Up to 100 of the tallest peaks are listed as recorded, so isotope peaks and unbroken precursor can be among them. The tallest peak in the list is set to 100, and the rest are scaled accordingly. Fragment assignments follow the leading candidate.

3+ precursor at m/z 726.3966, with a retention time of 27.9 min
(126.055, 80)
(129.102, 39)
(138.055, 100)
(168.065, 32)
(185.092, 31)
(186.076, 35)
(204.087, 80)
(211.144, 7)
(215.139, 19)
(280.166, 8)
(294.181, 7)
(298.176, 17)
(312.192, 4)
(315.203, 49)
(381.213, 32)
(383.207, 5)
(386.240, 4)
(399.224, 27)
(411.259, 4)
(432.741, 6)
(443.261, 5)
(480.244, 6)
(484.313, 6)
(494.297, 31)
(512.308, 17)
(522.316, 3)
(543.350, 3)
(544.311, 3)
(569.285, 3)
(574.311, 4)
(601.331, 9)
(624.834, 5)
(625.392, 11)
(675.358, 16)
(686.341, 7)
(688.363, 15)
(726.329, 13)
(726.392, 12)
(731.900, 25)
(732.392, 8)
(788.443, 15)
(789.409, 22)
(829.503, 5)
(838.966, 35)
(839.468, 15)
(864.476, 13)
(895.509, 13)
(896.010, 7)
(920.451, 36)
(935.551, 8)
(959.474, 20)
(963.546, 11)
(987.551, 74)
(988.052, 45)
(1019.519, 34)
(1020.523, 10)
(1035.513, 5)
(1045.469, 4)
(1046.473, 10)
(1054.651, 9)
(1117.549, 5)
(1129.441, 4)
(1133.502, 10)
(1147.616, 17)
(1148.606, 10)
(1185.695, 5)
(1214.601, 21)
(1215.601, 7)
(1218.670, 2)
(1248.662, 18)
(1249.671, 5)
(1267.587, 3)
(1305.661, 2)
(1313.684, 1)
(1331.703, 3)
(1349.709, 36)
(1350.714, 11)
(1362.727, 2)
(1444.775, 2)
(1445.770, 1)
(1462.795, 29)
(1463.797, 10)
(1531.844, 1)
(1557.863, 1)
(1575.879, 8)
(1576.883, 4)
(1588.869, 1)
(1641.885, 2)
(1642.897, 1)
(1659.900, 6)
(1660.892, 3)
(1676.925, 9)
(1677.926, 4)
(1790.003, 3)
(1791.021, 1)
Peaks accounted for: 315.20 is y(3), 386.24 is y(4), 443.26 is y(5), 544.31 is y(6), 601.33 is y(7), 688.36 is y(8), 789.41 is y(9), 920.45 is y(10), 1019.52 is y(11), 1147.62 is y(12), 574.31 is y(12)^2, 1248.66 is y(13), 624.83 is y(13)^2, 1349.71 is y(14), 675.36 is y(14)^2, 1462.80 is y(15), 731.90 is y(15)^2, 1575.88 is y(16), 788.44 is y(16)^2, 1676.93 is y(17), 838.97 is y(17)^2, 1790.00 is y(18), 895.51 is y(18)^2, 185.09 is b(2), 298.18 is b(3), 399.22 is b(4), 512.31 is b(5), 625.39 is b(6), 1054.65 is b(10), 1185.70 is b(11), 1659.90 is b(17), 129.10 is y(1)-18, 1331.70 is y(14)-18, 1444.78 is y(15)-18, 280.17 is b(3)-18, 381.21 is b(4)-18, 494.30 is b(5)-18, 1641.89 is b(17)-18, 484.31 is a(5), 138.06 is HexNAc fragment oxonium, 168.07 is HexNAc-2H2O oxonium, 186.08 is HexNAc-H2O oxonium, 204.09 is HexNAc oxonium, 987.55 is Y0^2, 726.39 is p^3, 211.14 is int PI, 215.14 is int IT, 294.18 is int PIT-18, 312.19 is int PIT, 839.47 is y(17)^2 M+1, 896.01 is y(18)^2 M+1, 988.05 is Y0^2 M+1, 1020.52 is y(11) M+1, 1249.67 is y(13) M+1, 1350.71 is y(14) M+1, 1445.77 is y(15)-18 M+1, 1463.80 is y(15) M+1, 1576.88 is y(16) M+1, 1642.90 is b(17)-18 M+1, 1660.89 is b(17) M+1, 1677.93 is y(17) M+1
Peptide call: SPITIITTKVMTSGTGAPAK plus O-linked sugar of composition HexNAc1 (+203.079 Da), site not determined (prob. 90%)
Observed mass: 2176.168 Da

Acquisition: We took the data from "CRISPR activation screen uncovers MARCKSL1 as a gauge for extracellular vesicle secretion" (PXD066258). The analysed material came from Homo sapiens. The study asks how cells balance plasma membrane budding and late endosome fusion in extracellular vesicle release, following up a CRISPRa screen that identified MARCKSL1 as a regulator of CD63 surface display. These runs are gel bands from TurboID proximity biotinylation pull-downs used to find MARCKSL1 interaction partners in human cells. Enzymatic digestion was performed using trypsin. Fragmentation: HCD.